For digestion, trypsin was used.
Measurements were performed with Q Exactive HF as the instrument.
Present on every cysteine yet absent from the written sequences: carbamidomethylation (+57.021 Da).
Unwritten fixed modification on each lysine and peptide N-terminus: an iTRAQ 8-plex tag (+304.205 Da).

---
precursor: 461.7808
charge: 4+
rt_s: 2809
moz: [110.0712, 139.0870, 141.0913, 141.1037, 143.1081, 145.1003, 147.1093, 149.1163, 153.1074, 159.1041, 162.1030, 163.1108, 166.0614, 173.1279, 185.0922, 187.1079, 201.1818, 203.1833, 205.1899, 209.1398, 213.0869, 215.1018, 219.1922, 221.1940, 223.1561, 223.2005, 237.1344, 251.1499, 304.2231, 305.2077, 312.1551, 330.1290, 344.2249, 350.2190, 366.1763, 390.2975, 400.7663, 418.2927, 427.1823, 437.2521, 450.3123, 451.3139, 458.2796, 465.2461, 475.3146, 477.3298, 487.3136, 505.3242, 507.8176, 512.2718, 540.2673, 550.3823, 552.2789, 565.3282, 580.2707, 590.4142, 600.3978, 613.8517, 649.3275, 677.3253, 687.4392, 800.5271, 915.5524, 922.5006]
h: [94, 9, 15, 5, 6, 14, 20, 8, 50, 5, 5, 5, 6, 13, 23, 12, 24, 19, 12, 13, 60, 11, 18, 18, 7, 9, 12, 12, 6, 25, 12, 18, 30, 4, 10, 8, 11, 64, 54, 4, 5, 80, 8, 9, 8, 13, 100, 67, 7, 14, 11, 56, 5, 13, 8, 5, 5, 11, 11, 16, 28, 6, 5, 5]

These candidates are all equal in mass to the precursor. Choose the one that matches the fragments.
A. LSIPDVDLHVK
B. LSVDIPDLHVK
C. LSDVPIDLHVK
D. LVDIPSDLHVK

Option: A; peptide: LSIPDVDLHVK. How many b and y ions does each candidate match? 13 for A, 10 for B, 10 for C and 9 for D.

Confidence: 99%
Assignments:
y1 451.31
y2 550.38
y3 687.44
y3++ 344.22
y4 800.53
y4++ 400.77
y5 915.55
y5++ 458.28
y6++ 507.82
y7++ 565.33
y8++ 613.85
b1 418.29
b2 505.32
b2-H2O 487.31
b3-H2O 600.40
a1 390.30
a2 477.33
a3 590.41
int. PD-CO 185.09
int. DV-CO 187.11
int. HV-CO 209.14
int. PD 213.09
int. DV 215.10
int. LH-CO 223.16
int. HV 237.13
int. LH 251.15
int. PDV 312.16
int. DVD 330.13
int. LHV 350.22
int. DLH 366.18
int. PDVD 427.18
int. VDLH 465.25
int. PDVDL 540.27
int. PDVDLH 677.33
imm. H 110.07